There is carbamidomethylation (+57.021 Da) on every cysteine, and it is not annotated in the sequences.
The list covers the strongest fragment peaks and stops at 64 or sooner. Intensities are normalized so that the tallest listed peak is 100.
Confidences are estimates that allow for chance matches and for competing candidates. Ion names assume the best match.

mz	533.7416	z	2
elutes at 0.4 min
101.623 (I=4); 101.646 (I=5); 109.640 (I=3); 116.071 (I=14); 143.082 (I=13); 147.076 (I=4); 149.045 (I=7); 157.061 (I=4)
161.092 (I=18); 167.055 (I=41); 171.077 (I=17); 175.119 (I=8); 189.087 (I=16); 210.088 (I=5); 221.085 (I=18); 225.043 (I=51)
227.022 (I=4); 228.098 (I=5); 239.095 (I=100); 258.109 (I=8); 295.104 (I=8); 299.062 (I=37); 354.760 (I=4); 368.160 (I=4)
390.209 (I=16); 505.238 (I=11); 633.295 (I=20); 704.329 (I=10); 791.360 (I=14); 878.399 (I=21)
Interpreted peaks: 175.119 y1 | 390.209 y3 | 505.238 y4 | 633.295 y5 | 704.329 y6 | 791.360 y7 | 878.399 y8 | 189.087 b2 | 171.077 b2-18 | 258.109 b3-18 | 161.092 a2
Putative peptide: STSSAQDSQR (near certain, 99%)
Modified residues: none | Calculated monoisotopic mass: 1065.4687 Da | Precursor mass error: -0.0 ppm | Matched intensity: 32% | Bonds covered: 7 of 9 | From protein: Complement factor H-like (LOC106598656, A0ABM3EHC4) | Species: Salmo salar

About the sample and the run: The sample was obtained from Salmo salar. Sample conditions: material: blood serum. Proteolytic enzyme: trypsin. Note that the data were acquired on Q Exactive with HCD fragmentation.